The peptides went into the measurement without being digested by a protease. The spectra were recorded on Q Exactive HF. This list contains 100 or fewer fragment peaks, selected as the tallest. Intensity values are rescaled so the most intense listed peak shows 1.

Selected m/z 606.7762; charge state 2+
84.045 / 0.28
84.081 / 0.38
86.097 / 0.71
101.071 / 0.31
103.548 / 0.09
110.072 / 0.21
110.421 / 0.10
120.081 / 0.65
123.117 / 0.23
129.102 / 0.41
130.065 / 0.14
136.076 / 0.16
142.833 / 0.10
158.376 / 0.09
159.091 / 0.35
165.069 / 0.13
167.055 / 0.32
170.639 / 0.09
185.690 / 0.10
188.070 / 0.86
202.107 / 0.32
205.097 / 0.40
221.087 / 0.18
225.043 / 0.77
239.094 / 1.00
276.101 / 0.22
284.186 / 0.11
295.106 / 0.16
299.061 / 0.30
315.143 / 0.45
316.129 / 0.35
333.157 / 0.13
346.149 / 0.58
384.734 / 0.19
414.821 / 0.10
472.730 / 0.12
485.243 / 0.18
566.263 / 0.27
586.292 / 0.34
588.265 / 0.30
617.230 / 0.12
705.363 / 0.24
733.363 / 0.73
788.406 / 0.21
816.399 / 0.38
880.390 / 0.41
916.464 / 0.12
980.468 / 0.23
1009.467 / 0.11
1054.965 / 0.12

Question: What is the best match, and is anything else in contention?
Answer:
- RAQETFM[+15.9949]QW	very strong

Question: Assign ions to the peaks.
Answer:
84.045  imm. E-H2O
101.071  imm. Q
120.081  imm. F
159.091  imm. W
205.097  y1
315.143  y2-H2O
316.129  y2-NH3
333.157  y2
485.243  b4
586.292  b5
705.363  a6
733.363  b6
816.399  b7-CH4SO
880.390  b7

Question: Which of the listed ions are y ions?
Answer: y1 and y2.